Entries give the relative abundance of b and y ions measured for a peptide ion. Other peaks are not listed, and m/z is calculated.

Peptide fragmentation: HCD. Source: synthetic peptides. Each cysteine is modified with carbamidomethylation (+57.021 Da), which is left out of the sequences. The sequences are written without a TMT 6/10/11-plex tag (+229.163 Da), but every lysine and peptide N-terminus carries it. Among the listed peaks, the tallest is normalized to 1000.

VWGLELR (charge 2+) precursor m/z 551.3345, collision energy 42
175.119 -> I=730 = y1+
288.203 -> I=1000 = y2+
329.239 -> I=460 = b1+
417.246 -> I=40 = y3+
515.318 -> I=170 = b2+
530.330 -> I=30 = y4+
572.339 -> I=640 = b3+
587.351 -> I=130 = y5+
685.423 -> I=440 = b4+
773.430 -> I=350 = y6+
814.466 -> I=480 = b5+

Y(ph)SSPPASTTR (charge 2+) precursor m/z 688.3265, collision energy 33
175.119 -> I=1000 = y1+
276.167 -> I=380 = y2+
464.246 -> I=310 = y4+
473.200 -> I=410 = b1+
560.232 -> I=340 = b2+
632.336 -> I=220 = y6+
647.264 -> I=840 = b3+
729.389 -> I=990 = y7+
816.421 -> I=350 = y8+
903.453 -> I=390 = y9+
912.407 -> I=470 = b6+
999.439 -> I=140 = b7+

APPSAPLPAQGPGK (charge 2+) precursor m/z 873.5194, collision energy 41
301.207 -> I=880 = b1+
376.276 -> I=230 = y1+
398.260 -> I=180 = b2+
433.297 -> I=60 = y2+
442.264 -> I=120 = y7++
498.806 -> I=10 = y8++
530.350 -> I=670 = y3+
547.332 -> I=20 = y9++
582.345 -> I=180 = b4+
587.371 -> I=970 = y4+
653.382 -> I=230 = b5+
715.430 -> I=210 = y5+
723.419 -> I=70 = y13++
750.435 -> I=30 = b6+
786.467 -> I=170 = y6+
863.519 -> I=70 = b7+
883.520 -> I=1000 = y7+
996.604 -> I=70 = y8+
1031.609 -> I=10 = b9+
1093.657 -> I=190 = y9+
1164.694 -> I=40 = y10+
1216.689 -> I=10 = b11+
1251.726 -> I=30 = y11+
1348.779 -> I=30 = y12+
1445.831 -> I=40 = y13+

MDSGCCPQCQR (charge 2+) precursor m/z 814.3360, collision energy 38
175.119 -> I=450 = y1+
303.178 -> I=140 = y2+
361.211 -> I=340 = b1+
463.208 -> I=70 = y3+
476.238 -> I=1000 = b2+
563.270 -> I=160 = b3+
620.291 -> I=210 = b4+
688.320 -> I=410 = y5+
780.322 -> I=370 = b5+
848.350 -> I=150 = y6+
940.352 -> I=630 = b6+
1008.381 -> I=60 = y7+
1065.402 -> I=150 = y8+
1152.434 -> I=810 = y9+
1165.464 -> I=170 = b8+
1267.461 -> I=280 = y10+

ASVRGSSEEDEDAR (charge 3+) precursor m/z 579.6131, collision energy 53
175.119 -> I=420 = y1+
246.156 -> I=1000 = y2+
301.207 -> I=120 = b1+
322.208 -> I=20 = b4++
361.183 -> I=40 = y3+
388.239 -> I=210 = b2+
437.751 -> I=10 = b7++
487.308 -> I=60 = b3+
490.226 -> I=40 = y4+
502.272 -> I=30 = b8++
566.793 -> I=20 = b9++
605.253 -> I=20 = y5+
624.307 -> I=40 = b10++
734.295 -> I=10 = y6+

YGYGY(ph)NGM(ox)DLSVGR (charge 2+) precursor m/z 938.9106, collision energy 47
175.119 -> I=650 = y1+
232.140 -> I=290 = y2+
331.209 -> I=270 = y3+
393.234 -> I=520 = b1+
418.241 -> I=220 = y4+
450.255 -> I=540 = b2+
531.325 -> I=1000 = y5+
613.318 -> I=320 = b3+
646.352 -> I=130 = y6+
670.340 -> I=440 = b4+
913.369 -> I=110 = b5+
1027.412 -> I=50 = b6+
1084.434 -> I=50 = b7+